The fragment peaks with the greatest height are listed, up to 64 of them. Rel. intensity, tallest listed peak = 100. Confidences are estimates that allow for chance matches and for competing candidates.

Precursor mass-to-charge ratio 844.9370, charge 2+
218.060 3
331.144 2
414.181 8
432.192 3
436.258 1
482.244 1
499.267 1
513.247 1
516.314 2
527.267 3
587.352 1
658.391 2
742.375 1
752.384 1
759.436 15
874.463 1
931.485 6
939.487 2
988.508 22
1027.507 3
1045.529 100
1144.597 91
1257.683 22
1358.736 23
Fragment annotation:
* 516.314 = y4
* 587.352 = y5
* 658.391 = y6
* 759.436 = y7
* 874.463 = y8
* 931.485 = y9
* 988.508 = y10
* 1045.529 = y11
* 1144.597 = y12
* 1257.683 = y13
* 1358.736 = y14
* 218.060 = b2
* 331.144 = b3
* 432.192 = b4
* 414.181 = b4-H2O
* 527.267 = b5-H2O
First choice: GC(+57.02)ITIVGGGDTAALVER [99%]
Monoisotopic mass: 1687.8563 Da | Error: +1.9 ppm | Explained intensity: 96% | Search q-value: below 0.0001 | Neutral mass: 1687.859 Da | Order not fixed by the main ion series: G1-C2, L14-R17

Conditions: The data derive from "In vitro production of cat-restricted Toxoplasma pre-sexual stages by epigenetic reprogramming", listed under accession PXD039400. The study covers Homo sapiens and Toxoplasma gondii RH. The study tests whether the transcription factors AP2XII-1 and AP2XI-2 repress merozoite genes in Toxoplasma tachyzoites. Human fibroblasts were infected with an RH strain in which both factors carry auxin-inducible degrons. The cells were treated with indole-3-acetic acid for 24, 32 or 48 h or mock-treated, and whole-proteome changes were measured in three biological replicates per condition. The sample: strain: RH AP2XII-1 mAID / AP2XI-2 mAID; material: infected human foreskin fibroblast cells; genotype: AP2XII-1 and AP2XI-2 conditional double knockdown (auxin-inducible degron); treatment: indole-3-acetic acid (AP2 depletion); time: 48 h; medium: DMEM with 10% fetal bovine serum. The proteins had been digested by trypsin. MS instrument: Q Exactive HF.